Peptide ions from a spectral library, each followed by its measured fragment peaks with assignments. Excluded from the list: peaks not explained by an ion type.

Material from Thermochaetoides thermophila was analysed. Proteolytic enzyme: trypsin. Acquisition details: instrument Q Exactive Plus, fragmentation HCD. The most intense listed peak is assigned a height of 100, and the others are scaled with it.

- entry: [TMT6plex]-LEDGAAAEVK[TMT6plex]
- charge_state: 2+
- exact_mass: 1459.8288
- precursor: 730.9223
[230.170:100.00] [intact tag]
[315.258:14.47] [a1]
[343.254:26.92] [b1]
[376.274:57.03] [y1]
[444.302:8.94] [a2]
[472.295:20.68] [b2]
[475.343:31.33] [y2]
[587.322:77.08] [b3]
[604.387:14.44] [y3]
[644.345:11.04] [b4]
[675.425:18.64] [y4]
[687.388:12.48] [a5]
[715.383:17.90] [b5]
[721.918:21.92] [p-H2O++]
[746.457:18.23] [y5]
[786.421:20.14] [b6]
[817.493:6.67] [y6]
[857.455:20.72] [b7]
[874.519:79.69] [y7]
[986.495:46.92] [b8]
[989.546:21.01] [y8]
[1085.563:22.76] [b9]
[1100.574:6.55] [y9-H2O]
[1118.583:30.74] [y9]
ID confidence: firm, 99%

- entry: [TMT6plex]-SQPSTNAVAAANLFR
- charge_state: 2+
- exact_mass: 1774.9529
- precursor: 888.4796
[120.080:3.21] [Imm-F]
[158.092:3.46] [y1-NH3]
[175.119:18.16] [y1]
[230.170:39.03] [intact tag]
[289.207:8.80] [a1]
[305.160:6.58] [y2-NH3]
[317.201:34.90] [b1]
[322.187:3.42] [y2]
[417.265:21.89] [a2]
[427.250:8.18] [b2-H2O]
[435.271:3.35] [y3]
[445.260:64.41] [b2]
[532.289:5.59] [y4-NH3]
[549.314:3.86] [y4]
[620.351:4.42] [y5]
[629.342:5.70] [b4]
[691.385:7.38] [y6]
[721.380:5.81] [y14-H2O++]
[730.390:5.76] [b5]
[762.426:15.08] [y7]
[844.438:10.77] [b6]
[861.494:10.83] [y8]
[879.479:20.77] [p-H2O++]
[879.973:36.52] [p-NH3++]
[915.474:18.98] [b7]
[932.530:9.22] [y9]
[1014.541:18.86] [b8]
[1046.572:10.38] [y10]
[1085.579:12.71] [b9]
[1147.619:8.52] [y11]
[1156.615:7.60] [b10]
[1227.654:7.08] [b11]
[1234.648:12.53] [y12]
[1313.691:3.52] [y13-H2O]
[1331.704:100.00] [y13]
[1341.695:6.95] [b12]
[1442.734:5.49] [y14-NH3]
[1454.771:3.66] [b13]
[1459.759:10.46] [y14]
ID confidence: firm, 99%

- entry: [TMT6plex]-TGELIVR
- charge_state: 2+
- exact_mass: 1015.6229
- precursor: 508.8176
[112.087:7.13] [Imm-R-NH3]
[158.092:13.14] [y1-NH3]
[175.119:98.97] [y1]
[230.170:85.81] [intact tag]
[257.160:21.49] [y2-NH3]
[331.217:11.94] [b1]
[489.285:6.13] [a3]
[499.813:14.23] [p-H2O++]
[500.355:22.05] [y4]
[517.281:56.68] [b3]
[602.371:10.76] [a4]
[630.365:100.00] [b4]
[686.419:19.78] [y6]
[715.454:14.70] [a5]
[743.449:91.06] [b5]
[814.527:6.16] [a6]
[842.520:28.81] [b6]
ID confidence: good, 90%

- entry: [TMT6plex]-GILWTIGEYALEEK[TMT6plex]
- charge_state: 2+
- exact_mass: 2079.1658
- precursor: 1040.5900
[159.091:6.49] [Imm-W]
[230.170:60.87] [intact tag]
[287.191:24.43] [b1]
[372.279:36.39] [a2]
[376.274:48.43] [y1]
[400.274:73.89] [b2]
[485.363:12.86] [a3]
[505.316:40.63] [y2]
[513.358:100.00] [b3]
[616.350:4.74] [y3-H2O]
[634.359:32.31] [y3]
[671.442:21.03] [a4]
[699.438:58.39] [b4]
[747.445:26.66] [y4]
[772.490:4.78] [a5]
[782.474:18.02] [b5-H2O]
[800.485:72.72] [b5]
[818.480:30.87] [y5]
[885.575:7.23] [a6]
[895.558:13.50] [b6-H2O]
[913.569:33.13] [b6]
[970.585:28.59] [b7]
[981.542:40.01] [y6]
[1031.583:31.95] [p-H2O++]
[1071.634:8.10] [a8]
[1092.571:4.63] [y7-H2O]
[1099.633:35.22] [b8]
[1110.587:14.39] [y7]
[1167.605:83.68] [y8]
[1262.691:15.47] [b9]
[1280.691:39.30] [y9]
[1333.734:19.39] [b10]
[1363.739:4.07] [y10-H2O]
[1381.737:50.88] [y10]
[1446.804:11.72] [b11]
[1567.816:32.13] [y11]
[1575.854:11.26] [b12]
[1680.904:11.93] [y12]
[1704.891:6.83] [b13]
ID confidence: firm, 99%

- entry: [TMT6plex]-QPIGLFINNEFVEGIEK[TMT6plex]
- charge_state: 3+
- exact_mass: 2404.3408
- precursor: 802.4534
[120.080:32.47] [Imm-F]
[216.098:2.99] [NE-CO internal]
[219.149:7.26] [FV-CO internal]
[226.082:4.04] [NE-H2O internal]
[228.133:3.51] [IN internal]
[229.092:12.38] [NN internal]
[229.118:3.34] [VE internal]
[230.169:15.37] [intact tag]
[244.092:9.62] [NE internal]
[247.143:3.68] [FV internal]
[286.138:2.91] [VEG internal]
[358.135:15.66] [NNE internal]
[358.228:32.10] [b1]
[375.202:3.13] [FIN internal]
[376.274:36.57] [y1]
[391.161:4.32] [NEF internal]
[471.217:3.61] [INNE internal]
[487.307:5.73] [y2-H2O]
[505.201:3.05] [NNEF internal]
[505.317:77.83] [y2]
[540.369:4.10] [a3]
[568.364:19.86] [b3]
[618.401:17.79] [y3]
[625.385:26.64] [b4]
[675.422:86.43] [y4]
[710.475:9.50] [a5]
[738.470:79.10] [b5]
[786.453:15.95] [y5-H2O]
[804.465:80.76] [y5]
[857.540:6.84] [a6]
[885.538:100.00] [b6]
[903.533:41.50] [y6]
[998.622:51.46] [b7]
[1050.600:25.17] [y7]
[1112.664:19.74] [b8]
[1179.639:3.72] [y8]
[1226.709:4.35] [b9]
[1338.724:2.91] [b10-NH3]
[1355.751:11.68] [b10]
[1502.815:3.92] [b11]
ID confidence: firm, 99%